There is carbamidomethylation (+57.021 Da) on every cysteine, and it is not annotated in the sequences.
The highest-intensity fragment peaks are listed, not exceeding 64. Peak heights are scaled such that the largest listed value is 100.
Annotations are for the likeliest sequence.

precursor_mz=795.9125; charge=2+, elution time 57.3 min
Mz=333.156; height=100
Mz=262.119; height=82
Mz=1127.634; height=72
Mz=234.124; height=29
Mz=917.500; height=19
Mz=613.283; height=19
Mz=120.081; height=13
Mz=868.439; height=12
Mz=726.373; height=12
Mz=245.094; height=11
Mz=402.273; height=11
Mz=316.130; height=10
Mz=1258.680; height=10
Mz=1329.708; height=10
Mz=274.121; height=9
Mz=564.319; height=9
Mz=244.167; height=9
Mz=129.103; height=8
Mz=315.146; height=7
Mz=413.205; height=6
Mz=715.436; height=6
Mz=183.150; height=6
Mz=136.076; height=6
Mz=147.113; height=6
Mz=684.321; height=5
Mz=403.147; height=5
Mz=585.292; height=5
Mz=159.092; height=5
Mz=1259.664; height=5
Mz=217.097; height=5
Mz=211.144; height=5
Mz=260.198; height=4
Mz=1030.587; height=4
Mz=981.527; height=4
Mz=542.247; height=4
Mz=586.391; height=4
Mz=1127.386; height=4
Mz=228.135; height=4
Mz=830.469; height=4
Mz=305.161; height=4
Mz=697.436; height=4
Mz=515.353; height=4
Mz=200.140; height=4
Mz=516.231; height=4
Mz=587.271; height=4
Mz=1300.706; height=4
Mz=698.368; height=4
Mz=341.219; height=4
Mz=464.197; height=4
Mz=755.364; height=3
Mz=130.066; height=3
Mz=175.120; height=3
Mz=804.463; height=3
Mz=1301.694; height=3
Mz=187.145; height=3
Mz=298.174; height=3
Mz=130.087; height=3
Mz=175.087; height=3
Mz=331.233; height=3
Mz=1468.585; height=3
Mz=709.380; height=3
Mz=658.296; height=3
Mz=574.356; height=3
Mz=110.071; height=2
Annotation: 147.11 -> y1 +K, 260.20 -> y2 +L, 331.23 -> y3 +A, 402.27 -> y4 +A, 515.35 -> y5 +I, 586.39 -> y6 +A, 715.44 -> y7 +E, 830.47 -> y8 +D, 917.50 -> y9 +S, 1030.59 -> y10 +I, 1127.63 -> y11 +P, 564.32 -> y11^2, 1258.68 -> y12 +M, 1329.71 -> y13 +A, 262.12 -> b2 +NF, 333.16 -> b3 +A, 464.20 -> b4 +M, 129.10 -> y1-H2O, 130.09 -> y1-NH3, 697.44 -> y7-H2O, 245.09 -> b2-NH3, 315.15 -> b3-H2O, 316.13 -> b3-NH3, 234.12 -> a2, 305.16 -> a3, 183.15 -> internal PI-CO, 211.14 -> internal PI, 298.17 -> internal PIS, 403.15 -> internal SDEA, 413.21 -> internal PISD, 542.25 -> internal PISDE, 613.28 -> internal PISDEA, 120.08 -> imm. F
First choice: NFAMPISDEAIAALK
Est. probability: 99%
Mods: none; Chemical formula: C71H115N17O22S; Monoisotopic mass: 1589.8123 Da; Intensity explained: 77%; Bonds covered: 13 of 14; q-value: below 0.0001; Precursor neutral mass: 1589.810 Da; Order taken from the database: N1-F2

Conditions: This one is from Fusarium graminearum. Conditions of this sample: extract: stress granule-enriched fraction. Enzymatic digestion was performed using trypsin. The instrument in this experiment was Q Exactive.